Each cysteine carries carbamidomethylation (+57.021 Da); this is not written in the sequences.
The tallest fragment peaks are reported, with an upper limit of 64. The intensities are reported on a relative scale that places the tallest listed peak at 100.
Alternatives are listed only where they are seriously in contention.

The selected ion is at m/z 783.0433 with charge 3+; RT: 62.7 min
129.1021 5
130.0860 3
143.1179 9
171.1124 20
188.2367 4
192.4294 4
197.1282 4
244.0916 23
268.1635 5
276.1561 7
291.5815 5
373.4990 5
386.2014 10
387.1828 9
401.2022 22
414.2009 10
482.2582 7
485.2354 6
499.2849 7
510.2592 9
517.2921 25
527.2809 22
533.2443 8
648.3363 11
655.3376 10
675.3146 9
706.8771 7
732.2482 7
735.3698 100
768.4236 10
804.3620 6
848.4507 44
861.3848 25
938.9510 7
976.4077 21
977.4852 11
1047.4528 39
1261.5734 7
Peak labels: y2 (276.16); y4 (517.29); y5 (648.34); y6 (735.37); y7 (848.45); y8 (977.49); b2 (171.11); b4 (414.20); b5 (527.28); b6 (655.34); b7 (768.42); y1-H2O (129.10); y1-NH3 (130.09); y3-H2O (386.20); y3-NH3 (387.18); y4-H2O (499.28); b5-NH3 (510.26); a2 (143.12); internal-EN (244.09); internal-ENIQ (485.24)
Call: AVENIQINEEDNEISMLQEK selected as M+1
Probability: 90%
Mods: none | Calculated monoisotopic mass: 2345.1057 Da | Intensity explained: 65% | Bonds covered: 11 of 19 | Species: Homo sapiens | Precursor neutral mass: 2346.108 Da (M+1 peak) | Residues the ladder does not order: A1-V2, E3-N4, N8-N12, L17-Q18, E19-K20

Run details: Taxon: Homo sapiens. The digest was prepared with trypsin. The data were collected using HCD fragmentation.